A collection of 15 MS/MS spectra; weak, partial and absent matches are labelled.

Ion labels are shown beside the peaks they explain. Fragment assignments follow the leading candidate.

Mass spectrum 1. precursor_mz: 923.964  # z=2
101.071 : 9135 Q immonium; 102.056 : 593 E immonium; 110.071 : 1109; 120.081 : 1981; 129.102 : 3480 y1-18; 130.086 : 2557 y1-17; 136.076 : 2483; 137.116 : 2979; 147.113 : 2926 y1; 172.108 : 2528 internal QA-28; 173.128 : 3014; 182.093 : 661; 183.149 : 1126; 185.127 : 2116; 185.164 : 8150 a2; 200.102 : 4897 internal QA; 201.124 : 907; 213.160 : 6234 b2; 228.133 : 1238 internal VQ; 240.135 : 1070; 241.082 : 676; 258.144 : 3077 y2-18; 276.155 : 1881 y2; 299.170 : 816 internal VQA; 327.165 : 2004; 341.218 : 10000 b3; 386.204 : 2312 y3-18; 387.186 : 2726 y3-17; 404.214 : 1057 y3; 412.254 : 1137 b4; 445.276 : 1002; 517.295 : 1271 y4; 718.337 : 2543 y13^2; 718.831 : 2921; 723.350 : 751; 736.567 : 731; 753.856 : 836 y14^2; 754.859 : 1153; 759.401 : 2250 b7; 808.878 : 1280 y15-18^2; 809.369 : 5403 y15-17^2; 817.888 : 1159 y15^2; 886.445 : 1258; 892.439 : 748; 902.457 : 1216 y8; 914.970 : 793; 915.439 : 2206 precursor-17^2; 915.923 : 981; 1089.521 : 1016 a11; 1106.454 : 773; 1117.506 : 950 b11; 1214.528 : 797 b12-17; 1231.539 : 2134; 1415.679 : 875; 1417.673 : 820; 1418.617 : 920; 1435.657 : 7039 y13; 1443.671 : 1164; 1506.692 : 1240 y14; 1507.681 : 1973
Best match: LVQAPLDADGDNVLQEK + a sodium ion in place of a proton (+21.982 Da) (site open)
ID confidence: 0.90
Organism: Homo sapiens

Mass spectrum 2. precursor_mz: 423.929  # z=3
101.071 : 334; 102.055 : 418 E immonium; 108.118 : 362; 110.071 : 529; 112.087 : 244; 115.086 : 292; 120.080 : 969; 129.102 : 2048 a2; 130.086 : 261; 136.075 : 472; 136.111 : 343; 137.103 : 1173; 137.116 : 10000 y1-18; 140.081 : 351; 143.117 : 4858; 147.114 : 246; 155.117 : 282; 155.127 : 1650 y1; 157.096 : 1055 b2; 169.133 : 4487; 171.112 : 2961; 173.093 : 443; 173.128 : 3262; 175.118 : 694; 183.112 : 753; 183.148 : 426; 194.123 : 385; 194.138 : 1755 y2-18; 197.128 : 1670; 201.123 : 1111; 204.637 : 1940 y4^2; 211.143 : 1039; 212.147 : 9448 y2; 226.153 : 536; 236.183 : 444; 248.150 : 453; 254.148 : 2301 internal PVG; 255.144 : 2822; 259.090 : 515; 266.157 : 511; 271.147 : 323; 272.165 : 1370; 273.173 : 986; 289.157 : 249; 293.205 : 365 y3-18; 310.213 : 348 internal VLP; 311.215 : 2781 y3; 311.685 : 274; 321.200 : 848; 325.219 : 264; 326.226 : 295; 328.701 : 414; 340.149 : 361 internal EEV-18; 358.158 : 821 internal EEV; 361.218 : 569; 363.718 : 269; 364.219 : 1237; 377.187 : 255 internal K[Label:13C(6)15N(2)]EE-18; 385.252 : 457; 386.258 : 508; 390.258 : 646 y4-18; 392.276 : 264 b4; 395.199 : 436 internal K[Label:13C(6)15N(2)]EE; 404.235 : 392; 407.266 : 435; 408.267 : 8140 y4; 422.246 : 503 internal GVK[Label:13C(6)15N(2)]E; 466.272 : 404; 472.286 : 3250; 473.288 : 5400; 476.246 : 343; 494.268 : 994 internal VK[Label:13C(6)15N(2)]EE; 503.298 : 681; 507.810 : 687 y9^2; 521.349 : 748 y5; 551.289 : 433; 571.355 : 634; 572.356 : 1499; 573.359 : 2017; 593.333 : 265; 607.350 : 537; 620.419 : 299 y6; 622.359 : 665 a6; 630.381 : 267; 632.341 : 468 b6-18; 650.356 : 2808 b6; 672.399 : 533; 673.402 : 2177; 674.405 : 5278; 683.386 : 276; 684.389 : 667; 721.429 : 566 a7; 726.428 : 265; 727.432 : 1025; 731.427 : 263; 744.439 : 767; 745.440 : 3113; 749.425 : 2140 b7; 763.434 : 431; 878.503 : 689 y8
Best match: VGVK[Label:13C(6)15N(2)]EEVLPVGK[Label:13C(6)15N(2)]
ID confidence: 0.99
Modified residues: a heavy SILAC label on K4 and a heavy SILAC label on K12
Organism: Homo sapiens

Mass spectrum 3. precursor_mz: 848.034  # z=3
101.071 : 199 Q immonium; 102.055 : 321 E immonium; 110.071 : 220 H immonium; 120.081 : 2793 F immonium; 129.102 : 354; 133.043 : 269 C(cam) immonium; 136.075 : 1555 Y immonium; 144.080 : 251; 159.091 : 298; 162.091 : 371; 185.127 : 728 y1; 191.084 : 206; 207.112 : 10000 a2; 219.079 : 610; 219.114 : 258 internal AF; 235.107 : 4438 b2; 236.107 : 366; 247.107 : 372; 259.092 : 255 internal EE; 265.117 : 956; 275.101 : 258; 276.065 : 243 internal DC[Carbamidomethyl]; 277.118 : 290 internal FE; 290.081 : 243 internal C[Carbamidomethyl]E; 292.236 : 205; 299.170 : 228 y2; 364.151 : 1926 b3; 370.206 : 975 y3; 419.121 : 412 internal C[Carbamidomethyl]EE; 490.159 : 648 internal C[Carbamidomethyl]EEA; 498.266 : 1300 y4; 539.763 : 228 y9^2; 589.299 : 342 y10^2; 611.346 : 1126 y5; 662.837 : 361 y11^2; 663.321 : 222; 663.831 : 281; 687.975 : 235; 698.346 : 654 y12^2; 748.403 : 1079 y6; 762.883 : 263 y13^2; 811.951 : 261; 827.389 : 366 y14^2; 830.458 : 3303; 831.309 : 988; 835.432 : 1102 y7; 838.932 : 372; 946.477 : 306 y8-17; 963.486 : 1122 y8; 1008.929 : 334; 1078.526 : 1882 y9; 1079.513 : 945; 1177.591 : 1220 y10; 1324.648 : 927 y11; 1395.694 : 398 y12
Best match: SFEYSDC[Carbamidomethyl]EEAFVDQSHLQANR[Label:13C(6)15N(4)]
ID confidence: 0.99
Modified residues: carbamidomethylation on C7 and a heavy SILAC label on R21
Organism: Homo sapiens

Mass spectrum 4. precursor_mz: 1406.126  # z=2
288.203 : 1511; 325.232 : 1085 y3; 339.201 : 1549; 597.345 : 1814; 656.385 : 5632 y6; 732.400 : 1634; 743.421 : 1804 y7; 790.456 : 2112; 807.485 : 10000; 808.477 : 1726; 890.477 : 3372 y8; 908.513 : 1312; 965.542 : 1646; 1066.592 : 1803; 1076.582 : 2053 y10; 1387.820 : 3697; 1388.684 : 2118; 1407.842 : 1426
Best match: SEDDSAK[Label:13C(6)15N(2)]FDSNEEDSASVFSPSFGLK[Label:13C(6)15N(2)]
ID confidence: 0.60
Alternatives: anything else (confidence 0.40)

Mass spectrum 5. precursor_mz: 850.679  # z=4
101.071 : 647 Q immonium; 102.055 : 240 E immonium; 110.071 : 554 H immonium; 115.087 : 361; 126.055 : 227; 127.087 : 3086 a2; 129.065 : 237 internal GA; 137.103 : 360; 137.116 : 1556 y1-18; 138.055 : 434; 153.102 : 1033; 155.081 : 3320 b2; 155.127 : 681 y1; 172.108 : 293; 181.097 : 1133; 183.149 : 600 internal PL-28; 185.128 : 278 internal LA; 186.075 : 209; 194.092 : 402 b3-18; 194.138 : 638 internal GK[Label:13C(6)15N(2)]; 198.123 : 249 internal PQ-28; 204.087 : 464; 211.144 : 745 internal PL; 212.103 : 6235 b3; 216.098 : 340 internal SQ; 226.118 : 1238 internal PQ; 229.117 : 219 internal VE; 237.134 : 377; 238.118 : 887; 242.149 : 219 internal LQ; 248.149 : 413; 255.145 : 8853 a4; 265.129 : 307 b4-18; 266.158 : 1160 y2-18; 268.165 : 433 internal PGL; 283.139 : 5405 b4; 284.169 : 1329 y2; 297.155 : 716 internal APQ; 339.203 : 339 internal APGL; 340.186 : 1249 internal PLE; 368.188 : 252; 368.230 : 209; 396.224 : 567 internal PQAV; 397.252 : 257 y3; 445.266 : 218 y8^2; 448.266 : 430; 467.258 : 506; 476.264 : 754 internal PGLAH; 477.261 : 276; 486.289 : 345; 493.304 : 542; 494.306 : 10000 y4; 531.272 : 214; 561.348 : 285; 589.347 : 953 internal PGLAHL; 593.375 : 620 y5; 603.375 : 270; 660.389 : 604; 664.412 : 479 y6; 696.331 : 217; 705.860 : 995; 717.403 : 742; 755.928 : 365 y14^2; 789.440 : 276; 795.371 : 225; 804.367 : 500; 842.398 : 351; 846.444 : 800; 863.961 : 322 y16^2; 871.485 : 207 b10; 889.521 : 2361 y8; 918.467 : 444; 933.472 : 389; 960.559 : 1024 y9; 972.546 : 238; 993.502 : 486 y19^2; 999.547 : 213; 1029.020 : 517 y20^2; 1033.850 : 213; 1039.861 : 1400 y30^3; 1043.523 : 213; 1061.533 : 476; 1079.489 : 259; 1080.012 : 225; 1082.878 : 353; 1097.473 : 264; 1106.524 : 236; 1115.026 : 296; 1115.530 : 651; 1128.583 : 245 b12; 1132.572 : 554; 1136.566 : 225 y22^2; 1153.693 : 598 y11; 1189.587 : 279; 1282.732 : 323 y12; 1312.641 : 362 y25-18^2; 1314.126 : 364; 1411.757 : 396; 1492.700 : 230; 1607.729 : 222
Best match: GPGAPGLAHLQESQAGSDTDVEEGK[Label:13C(6)15N(2)]APQAVPLEK[Label:13C(6)15N(2)]
ID confidence: 0.99
Modified residues: a heavy SILAC label on K25 and a heavy SILAC label on K34
Organism: Homo sapiens

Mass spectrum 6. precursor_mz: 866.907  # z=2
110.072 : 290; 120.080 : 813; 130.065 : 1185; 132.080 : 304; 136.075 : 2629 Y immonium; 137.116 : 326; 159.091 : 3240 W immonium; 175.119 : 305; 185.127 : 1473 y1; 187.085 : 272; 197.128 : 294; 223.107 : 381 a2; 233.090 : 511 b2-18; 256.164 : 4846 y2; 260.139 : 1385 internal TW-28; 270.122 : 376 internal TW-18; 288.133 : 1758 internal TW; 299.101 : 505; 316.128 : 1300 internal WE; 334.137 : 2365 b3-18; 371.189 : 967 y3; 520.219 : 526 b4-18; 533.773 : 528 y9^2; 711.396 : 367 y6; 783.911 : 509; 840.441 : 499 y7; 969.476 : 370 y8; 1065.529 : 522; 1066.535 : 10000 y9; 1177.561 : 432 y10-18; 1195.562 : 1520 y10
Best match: YSTWEPEENILDAR[Label:13C(6)15N(4)]
ID confidence: 0.99
Modified residues: a heavy SILAC label on R14
Organism: Homo sapiens

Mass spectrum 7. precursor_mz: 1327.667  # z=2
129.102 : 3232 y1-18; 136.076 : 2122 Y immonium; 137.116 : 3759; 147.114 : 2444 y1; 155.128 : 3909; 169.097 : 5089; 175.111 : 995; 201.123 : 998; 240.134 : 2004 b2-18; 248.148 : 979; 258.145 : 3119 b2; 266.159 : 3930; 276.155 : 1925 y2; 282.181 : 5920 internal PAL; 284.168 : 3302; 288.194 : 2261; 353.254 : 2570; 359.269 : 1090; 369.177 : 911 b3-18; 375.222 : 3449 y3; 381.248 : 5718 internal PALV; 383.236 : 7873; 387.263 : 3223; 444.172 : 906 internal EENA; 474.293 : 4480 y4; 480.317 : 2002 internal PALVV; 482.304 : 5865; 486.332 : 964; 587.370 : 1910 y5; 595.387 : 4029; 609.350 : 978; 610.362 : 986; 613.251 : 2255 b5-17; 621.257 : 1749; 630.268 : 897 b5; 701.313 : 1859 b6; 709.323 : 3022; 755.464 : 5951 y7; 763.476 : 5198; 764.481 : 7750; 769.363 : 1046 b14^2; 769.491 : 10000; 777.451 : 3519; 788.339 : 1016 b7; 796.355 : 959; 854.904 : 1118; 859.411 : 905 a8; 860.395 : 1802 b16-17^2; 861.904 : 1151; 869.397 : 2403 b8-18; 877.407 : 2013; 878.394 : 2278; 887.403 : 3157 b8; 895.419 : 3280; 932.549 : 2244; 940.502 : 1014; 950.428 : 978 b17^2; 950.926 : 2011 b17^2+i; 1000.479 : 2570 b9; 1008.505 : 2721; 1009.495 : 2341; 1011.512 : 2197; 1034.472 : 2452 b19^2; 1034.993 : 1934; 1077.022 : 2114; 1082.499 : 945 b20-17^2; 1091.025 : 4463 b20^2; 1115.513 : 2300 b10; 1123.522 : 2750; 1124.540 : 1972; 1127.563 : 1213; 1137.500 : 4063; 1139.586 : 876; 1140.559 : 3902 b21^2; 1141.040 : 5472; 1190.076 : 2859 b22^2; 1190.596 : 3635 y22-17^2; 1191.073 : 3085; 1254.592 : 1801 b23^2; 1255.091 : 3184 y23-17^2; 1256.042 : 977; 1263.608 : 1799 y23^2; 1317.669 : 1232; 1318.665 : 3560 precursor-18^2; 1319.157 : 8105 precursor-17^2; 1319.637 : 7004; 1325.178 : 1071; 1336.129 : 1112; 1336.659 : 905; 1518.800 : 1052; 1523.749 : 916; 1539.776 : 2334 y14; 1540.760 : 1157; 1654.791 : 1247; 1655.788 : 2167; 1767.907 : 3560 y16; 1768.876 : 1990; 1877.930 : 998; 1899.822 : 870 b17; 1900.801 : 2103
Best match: KEEENASVIDSAELQAYPALVVEK, carrying a sodium ion in place of a proton (+21.982 Da) at an undetermined site
ID confidence: 0.90
Organism: Homo sapiens

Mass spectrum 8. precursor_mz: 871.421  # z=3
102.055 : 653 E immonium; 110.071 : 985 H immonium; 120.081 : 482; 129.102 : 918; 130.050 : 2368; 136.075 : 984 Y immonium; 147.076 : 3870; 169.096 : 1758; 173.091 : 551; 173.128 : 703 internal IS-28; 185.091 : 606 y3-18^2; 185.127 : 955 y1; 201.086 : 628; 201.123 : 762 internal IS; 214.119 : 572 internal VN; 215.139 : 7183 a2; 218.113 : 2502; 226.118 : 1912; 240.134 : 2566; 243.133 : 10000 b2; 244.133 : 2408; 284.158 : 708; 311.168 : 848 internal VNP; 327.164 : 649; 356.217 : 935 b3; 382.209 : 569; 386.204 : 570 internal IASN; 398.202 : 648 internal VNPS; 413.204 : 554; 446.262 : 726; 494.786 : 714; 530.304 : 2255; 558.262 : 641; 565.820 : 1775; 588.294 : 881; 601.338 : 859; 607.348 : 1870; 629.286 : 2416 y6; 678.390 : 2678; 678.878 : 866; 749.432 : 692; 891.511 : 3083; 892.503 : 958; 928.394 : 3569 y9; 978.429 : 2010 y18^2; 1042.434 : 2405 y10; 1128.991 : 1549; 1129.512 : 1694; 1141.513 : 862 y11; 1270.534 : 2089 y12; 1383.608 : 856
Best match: IEISTIASNYHLEVNPSDAGNSDR[Label:13C(6)15N(4)]
ID confidence: 0.90
Modified residues: a heavy SILAC label on R24
Organism: Homo sapiens

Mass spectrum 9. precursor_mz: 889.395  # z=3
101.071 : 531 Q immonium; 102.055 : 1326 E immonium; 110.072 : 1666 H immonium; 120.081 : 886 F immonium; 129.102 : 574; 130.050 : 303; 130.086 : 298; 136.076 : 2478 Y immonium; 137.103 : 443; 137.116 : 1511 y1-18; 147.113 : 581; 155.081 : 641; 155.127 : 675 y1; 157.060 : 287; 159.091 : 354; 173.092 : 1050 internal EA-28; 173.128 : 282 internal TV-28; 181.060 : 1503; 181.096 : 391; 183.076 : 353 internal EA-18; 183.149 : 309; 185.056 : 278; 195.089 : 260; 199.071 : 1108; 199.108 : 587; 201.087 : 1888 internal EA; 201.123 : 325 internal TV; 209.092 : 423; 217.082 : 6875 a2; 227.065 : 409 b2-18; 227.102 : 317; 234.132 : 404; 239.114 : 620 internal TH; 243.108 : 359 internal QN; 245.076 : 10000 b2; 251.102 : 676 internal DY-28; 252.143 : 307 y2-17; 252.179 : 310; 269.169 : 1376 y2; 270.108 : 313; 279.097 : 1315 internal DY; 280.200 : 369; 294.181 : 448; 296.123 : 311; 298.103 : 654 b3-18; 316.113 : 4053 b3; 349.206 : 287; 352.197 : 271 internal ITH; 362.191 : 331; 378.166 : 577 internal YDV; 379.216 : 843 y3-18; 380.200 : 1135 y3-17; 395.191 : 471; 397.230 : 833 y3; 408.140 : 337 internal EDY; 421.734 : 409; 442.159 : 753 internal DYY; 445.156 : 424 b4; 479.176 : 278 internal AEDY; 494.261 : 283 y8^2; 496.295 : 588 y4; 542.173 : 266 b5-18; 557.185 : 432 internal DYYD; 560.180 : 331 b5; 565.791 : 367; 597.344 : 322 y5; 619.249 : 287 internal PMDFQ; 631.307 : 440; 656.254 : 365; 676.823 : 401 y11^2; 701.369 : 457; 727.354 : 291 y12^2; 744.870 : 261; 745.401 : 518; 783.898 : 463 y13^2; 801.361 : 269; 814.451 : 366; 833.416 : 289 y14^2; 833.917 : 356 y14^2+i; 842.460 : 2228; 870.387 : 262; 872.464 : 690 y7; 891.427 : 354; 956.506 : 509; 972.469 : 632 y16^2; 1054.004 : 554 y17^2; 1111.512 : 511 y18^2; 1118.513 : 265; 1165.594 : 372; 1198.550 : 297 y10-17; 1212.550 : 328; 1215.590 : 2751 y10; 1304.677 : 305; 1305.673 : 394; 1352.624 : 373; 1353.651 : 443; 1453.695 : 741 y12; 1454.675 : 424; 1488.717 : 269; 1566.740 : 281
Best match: DEAEDYYDVITHPMDFQTVQNK[Label:13C(6)15N(2)]
ID confidence: 0.99
Modified residues: a heavy SILAC label on K22
Organism: Homo sapiens

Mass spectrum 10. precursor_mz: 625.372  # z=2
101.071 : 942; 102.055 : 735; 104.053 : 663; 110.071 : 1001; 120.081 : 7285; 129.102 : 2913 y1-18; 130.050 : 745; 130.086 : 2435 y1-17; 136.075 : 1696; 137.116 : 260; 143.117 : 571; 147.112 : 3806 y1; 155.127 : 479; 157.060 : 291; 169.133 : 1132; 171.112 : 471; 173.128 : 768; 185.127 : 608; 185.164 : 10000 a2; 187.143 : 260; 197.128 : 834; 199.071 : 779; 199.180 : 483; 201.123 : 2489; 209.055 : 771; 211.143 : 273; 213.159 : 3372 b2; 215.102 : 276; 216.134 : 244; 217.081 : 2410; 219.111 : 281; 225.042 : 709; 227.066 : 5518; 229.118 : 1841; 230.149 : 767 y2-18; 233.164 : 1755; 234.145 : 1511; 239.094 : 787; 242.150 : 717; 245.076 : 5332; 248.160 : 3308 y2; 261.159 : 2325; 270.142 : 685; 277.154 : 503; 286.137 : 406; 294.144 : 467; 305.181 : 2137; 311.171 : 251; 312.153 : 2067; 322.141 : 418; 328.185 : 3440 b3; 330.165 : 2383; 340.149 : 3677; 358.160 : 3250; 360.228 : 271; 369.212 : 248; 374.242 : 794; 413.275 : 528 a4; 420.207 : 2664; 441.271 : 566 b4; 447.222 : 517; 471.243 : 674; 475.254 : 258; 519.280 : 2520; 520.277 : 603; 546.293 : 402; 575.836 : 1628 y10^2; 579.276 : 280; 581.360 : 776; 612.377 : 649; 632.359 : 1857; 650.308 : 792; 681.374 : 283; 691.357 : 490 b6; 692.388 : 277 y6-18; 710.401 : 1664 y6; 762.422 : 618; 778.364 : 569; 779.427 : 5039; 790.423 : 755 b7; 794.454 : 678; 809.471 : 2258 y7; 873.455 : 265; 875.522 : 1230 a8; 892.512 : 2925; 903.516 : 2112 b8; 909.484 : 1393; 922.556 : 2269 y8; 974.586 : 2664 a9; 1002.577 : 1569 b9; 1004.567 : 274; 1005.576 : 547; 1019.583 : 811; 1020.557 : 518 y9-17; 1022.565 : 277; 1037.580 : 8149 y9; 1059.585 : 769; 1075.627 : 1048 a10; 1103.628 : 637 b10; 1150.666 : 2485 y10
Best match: VLDLVEVLVTK with a sodium ion in place of a proton (+21.982 Da) (unlocalised)
ID confidence: 0.90
Organism: Homo sapiens

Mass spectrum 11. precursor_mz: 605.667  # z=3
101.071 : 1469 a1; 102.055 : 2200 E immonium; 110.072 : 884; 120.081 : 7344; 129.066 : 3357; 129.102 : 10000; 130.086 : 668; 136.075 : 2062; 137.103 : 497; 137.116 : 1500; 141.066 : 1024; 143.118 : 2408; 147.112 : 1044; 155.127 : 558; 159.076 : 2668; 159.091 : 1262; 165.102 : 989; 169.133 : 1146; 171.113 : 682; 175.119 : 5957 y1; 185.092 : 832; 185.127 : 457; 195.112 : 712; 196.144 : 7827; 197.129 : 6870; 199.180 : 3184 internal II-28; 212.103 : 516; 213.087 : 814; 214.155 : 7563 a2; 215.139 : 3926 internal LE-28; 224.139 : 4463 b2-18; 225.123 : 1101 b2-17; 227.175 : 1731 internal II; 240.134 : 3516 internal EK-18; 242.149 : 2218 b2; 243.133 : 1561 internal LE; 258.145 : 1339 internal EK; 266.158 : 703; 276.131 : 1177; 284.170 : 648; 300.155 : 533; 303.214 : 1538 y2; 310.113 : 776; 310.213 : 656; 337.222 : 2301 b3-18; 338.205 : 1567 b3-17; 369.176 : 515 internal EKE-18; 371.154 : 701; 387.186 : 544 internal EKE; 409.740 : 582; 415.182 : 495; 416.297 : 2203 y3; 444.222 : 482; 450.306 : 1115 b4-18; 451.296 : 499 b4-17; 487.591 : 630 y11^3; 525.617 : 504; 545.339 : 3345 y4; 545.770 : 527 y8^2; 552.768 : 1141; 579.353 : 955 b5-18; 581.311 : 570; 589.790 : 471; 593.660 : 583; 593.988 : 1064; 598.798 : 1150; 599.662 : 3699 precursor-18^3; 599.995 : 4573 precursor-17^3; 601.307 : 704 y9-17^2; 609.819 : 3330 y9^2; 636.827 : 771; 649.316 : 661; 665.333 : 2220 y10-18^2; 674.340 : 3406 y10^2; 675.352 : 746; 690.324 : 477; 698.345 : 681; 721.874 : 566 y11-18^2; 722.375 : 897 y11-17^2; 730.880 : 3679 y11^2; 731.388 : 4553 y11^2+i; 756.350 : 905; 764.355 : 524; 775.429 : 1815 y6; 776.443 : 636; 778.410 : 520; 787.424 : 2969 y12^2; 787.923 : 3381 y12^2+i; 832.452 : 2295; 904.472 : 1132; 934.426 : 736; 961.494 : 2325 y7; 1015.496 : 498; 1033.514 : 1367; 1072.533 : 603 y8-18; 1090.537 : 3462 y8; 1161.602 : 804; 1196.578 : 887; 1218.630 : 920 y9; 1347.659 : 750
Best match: QIILEKEE[Carbamidomethyl]TEELKR
ID confidence: 0.30
Alternatives: QIILEKEETE[Carbamidomethyl]ELKR (confidence 0.30); QIILEKE[Carbamidomethyl]ETEELKR (confidence 0.10); anything else (confidence 0.30)

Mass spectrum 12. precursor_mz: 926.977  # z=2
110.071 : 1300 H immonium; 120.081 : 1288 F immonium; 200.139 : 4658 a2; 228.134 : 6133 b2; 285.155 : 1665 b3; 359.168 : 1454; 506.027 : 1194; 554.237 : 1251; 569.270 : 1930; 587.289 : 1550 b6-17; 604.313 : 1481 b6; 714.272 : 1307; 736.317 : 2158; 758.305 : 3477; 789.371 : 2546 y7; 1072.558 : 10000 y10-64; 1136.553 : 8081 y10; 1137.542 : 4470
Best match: NLGFTAIPLHGQM[Oxidation]SQSK[Label:13C(6)15N(2)]
ID confidence: 0.90
Modified residues: oxidation on M13 and a heavy SILAC label on K17
Organism: Homo sapiens

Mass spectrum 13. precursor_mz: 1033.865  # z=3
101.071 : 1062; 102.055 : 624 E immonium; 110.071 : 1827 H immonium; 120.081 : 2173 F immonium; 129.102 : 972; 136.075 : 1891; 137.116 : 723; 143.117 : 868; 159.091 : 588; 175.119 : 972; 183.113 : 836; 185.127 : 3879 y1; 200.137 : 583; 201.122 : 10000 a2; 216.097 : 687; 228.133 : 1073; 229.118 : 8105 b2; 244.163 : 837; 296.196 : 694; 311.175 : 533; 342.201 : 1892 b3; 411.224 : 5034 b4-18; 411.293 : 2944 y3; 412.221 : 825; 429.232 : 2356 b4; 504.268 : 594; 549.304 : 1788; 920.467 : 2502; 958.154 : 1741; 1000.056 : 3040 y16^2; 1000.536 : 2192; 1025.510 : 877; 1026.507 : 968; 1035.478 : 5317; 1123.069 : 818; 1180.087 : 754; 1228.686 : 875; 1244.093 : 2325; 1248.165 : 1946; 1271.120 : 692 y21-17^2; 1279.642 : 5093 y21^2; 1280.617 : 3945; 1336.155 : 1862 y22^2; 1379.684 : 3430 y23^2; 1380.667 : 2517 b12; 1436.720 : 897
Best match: DIISIAEDEDLR[Label:13C(6)15N(4)]VHFEESSK[Label:13C(6)15N(2)]LEDLLR[Label:13C(6)15N(4)]
ID confidence: 0.90
Modified residues: a heavy SILAC label on R12, a heavy SILAC label on K20 and a heavy SILAC label on R26
Organism: Homo sapiens

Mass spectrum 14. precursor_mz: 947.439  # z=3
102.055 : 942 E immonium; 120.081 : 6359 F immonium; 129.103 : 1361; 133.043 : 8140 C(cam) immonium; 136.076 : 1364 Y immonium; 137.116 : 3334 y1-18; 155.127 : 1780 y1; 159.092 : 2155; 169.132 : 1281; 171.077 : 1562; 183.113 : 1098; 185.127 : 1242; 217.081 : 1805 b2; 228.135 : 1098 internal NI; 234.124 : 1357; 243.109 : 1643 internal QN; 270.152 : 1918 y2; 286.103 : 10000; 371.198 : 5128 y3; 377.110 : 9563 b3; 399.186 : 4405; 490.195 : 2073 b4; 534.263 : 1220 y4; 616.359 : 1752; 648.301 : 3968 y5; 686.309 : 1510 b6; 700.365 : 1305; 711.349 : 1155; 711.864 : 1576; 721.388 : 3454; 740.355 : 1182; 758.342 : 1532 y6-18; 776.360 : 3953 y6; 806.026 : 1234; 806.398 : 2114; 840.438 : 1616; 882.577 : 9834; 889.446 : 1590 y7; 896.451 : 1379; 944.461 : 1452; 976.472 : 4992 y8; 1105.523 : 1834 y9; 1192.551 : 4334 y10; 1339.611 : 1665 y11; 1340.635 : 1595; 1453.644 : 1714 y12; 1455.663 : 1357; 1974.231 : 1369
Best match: TDC[Carbamidomethyl]LPVSSTAQNINFSESIQNYTDK[Label:13C(6)15N(2)]
ID confidence: 0.99
Modified residues: carbamidomethylation on C3 and a heavy SILAC label on K25
Organism: Homo sapiens

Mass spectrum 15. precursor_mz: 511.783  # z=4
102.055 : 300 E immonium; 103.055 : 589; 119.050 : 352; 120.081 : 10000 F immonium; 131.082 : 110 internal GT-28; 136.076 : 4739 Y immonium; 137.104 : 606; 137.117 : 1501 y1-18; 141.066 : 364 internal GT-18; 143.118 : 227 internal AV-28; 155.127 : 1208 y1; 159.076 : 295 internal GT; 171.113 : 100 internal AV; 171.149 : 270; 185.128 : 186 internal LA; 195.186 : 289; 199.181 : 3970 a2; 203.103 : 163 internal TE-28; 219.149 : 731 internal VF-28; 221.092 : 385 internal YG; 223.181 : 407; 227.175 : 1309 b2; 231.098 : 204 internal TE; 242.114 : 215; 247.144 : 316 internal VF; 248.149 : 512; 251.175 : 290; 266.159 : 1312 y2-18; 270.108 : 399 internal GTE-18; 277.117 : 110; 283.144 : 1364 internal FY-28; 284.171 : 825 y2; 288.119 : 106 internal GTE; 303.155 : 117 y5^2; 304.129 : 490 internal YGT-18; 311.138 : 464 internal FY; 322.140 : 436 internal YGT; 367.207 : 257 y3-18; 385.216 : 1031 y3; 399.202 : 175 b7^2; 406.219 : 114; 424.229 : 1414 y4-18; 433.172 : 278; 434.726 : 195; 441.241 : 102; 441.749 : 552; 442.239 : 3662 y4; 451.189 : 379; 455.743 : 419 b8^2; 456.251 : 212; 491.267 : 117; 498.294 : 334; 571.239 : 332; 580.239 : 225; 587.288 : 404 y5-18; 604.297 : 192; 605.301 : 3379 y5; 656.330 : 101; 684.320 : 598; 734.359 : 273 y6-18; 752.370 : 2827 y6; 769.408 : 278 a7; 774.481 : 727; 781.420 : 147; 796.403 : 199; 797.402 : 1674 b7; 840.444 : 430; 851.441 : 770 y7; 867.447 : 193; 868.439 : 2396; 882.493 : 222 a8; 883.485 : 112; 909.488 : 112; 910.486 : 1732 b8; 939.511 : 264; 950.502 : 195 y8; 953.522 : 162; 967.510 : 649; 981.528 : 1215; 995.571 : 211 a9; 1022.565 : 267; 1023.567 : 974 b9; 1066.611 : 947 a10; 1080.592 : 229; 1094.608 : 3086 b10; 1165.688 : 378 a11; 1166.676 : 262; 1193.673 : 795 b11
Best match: IISSDR[Label:13C(6)15N(4)]DLLAVVFYGTEK[Label:13C(6)15N(2)]
ID confidence: 0.99
Modified residues: a heavy SILAC label on R6 and a heavy SILAC label on K18
Organism: Homo sapiens

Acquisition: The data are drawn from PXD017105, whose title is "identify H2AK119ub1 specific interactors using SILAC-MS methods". Species sampled: Homo sapiens. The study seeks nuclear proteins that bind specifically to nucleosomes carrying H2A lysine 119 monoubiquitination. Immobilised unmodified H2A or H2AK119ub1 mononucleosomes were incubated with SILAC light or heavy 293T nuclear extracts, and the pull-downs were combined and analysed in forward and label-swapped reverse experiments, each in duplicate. The sample: strain: HEK293T; material: nuclear extract pull-down; extract: mononucleosome pull-down, in-gel digest; bait: H2AK119ub1 mononucleosome and unmodified H2A mononucleosome mixed. Digestion protease: trypsin. Fragmentation by HCD; spectra measured on Q Exactive.